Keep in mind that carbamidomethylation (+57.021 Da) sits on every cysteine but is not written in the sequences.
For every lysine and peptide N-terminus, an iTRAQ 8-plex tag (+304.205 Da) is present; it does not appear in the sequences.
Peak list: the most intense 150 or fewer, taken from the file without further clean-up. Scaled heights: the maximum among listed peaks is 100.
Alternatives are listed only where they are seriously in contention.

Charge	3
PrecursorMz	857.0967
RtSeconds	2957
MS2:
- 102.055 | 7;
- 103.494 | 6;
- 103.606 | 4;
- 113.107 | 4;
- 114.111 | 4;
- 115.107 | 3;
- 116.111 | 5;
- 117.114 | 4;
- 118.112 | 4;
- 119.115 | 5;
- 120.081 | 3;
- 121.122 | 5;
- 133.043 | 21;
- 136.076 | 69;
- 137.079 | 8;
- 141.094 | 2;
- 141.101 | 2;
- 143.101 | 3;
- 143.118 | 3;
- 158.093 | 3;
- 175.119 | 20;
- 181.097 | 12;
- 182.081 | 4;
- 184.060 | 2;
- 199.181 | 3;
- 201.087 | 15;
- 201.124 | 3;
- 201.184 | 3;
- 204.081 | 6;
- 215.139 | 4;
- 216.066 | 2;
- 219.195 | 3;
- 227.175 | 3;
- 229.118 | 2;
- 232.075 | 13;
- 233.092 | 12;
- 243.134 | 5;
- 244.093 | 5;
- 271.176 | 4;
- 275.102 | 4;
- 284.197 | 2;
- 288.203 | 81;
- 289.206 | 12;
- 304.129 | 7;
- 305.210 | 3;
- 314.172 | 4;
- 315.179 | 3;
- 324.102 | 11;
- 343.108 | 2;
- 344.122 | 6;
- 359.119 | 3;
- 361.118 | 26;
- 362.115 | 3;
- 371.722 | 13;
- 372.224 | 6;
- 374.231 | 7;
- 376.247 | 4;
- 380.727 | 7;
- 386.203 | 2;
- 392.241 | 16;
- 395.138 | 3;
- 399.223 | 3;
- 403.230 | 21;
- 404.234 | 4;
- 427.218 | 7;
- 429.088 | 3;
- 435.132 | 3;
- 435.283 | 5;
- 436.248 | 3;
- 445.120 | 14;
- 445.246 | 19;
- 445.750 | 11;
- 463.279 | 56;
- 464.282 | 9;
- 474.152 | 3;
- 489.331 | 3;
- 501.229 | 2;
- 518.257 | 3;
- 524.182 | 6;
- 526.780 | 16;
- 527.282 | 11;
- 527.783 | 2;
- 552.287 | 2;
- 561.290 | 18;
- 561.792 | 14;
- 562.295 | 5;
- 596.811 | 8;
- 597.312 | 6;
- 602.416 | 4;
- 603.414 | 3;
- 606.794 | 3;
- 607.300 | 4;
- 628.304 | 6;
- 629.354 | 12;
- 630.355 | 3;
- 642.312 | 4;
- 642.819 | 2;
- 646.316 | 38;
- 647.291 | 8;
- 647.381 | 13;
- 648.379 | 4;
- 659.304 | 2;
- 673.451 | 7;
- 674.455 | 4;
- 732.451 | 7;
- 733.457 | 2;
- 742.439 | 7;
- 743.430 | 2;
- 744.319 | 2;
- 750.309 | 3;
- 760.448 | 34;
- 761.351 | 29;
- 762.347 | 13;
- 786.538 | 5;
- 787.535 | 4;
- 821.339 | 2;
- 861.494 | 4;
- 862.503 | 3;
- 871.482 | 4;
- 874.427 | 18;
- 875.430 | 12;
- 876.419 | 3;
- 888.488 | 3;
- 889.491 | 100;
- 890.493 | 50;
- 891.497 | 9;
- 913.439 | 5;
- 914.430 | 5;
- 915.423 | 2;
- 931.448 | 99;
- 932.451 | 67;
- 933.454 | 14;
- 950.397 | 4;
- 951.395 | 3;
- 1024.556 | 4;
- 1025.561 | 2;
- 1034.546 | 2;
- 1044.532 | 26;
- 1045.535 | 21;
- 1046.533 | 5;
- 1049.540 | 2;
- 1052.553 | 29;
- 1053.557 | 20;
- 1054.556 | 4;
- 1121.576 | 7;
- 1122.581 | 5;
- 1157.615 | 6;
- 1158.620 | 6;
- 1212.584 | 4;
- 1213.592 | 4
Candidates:
  SAPSLEYCAELLGLDQDDLR	high
Molecular formula: C103[13C]7H177N28[15N]O39S
Precursor mass error: -0.1 ppm
Intensity explained: 75%
Bond coverage: 15 of 19
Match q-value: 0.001
Measured neutral mass: 2568.268 Da
Order not fixed by the main ion series: P3-L5, A9-E10, L14-D15
Matched peaks:
- y1, 175.119
- y2, 288.203
- y3, 403.230
- y4, 518.257
- y5, 646.316
- y7, 874.427
- y8, 931.448
- y9, 1044.532
- y10, 1157.615
- b1, 392.241
- b2, 463.279
- b5, 760.448
- b6, 889.491
- b7, 1052.553
- b8, 1212.584
- y1-NH3, 158.093
- y2-NH3, 271.176
- y3-NH3, 386.203
- y4-NH3, 501.229
- y5-H2O, 628.304
- y6-NH3, 744.319
- y8-H2O, 913.439
- y8-NH3, 914.430
- b4-H2O, 629.354
- b5-H2O, 742.439
- b6-H2O, 871.482
- b7-H2O, 1034.546
- a2, 435.283
- a5, 732.451
- a6, 861.494
- a7, 1024.556
- int. LL-CO, 199.181
- int. AE, 201.087
- int. SL, 201.124
- int. CA-CO, 204.081
- int. LE-CO, 215.139
- int. LL, 227.175
- int. LD, 229.118
- int. CA, 232.075
- int. LE, 243.134
- int. DQ, 244.093
- int. LLG, 284.197
- int. AEL, 314.172
- int. YC, 324.102
- int. CAE-H2O, 343.108
- int. DQD, 359.119
- int. CAE, 361.118
- int. YCA, 395.138
- int. LGLD, 399.223
- int. PSLE, 427.218
- int. DQDD, 474.152
- int. EYCA, 524.182
- int. PSLEYC, 750.309
- Imm-E, 102.055
- Imm-C(cam), 133.043
- Imm-Y, 136.076
- cleaved tag, 305.210
- reporter, 113.107
- reporter, 114.111
- reporter, 115.107
- reporter, 116.111
- reporter, 117.114
- reporter, 118.112
- reporter, 119.115
- reporter, 121.122
- Imm-Y+i, 137.079
- y2+i, 289.206
- int. CAE+i, 362.115
- y3+i, 404.234
- b2+i, 464.282
- b4-H2O+i, 630.355
- a5+i, 733.457
- b5-H2O+i, 743.430
- a6+i, 862.503
- y7+i, 875.430
- y7+2i, 876.419
- b6+i, 890.493
- b6+2i, 891.497
- y8-NH3+i, 915.423
- y8+i, 932.451
- y8+2i, 933.454
- a7+i, 1025.561
- y9+i, 1045.535
- y9+2i, 1046.533
- b7+i, 1053.557
- b7+2i, 1054.556
- y10+i, 1158.620
- b8+i, 1213.592

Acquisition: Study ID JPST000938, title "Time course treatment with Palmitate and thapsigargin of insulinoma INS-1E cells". Sample organism: Rattus rattus. Conditions of this sample: material: INS-1E insulinoma cells; strain: INS-1E. Digestion enzyme: trypsin. The instrument in this experiment was LTQ Orbitrap Velos; ions were fragmented by HCD.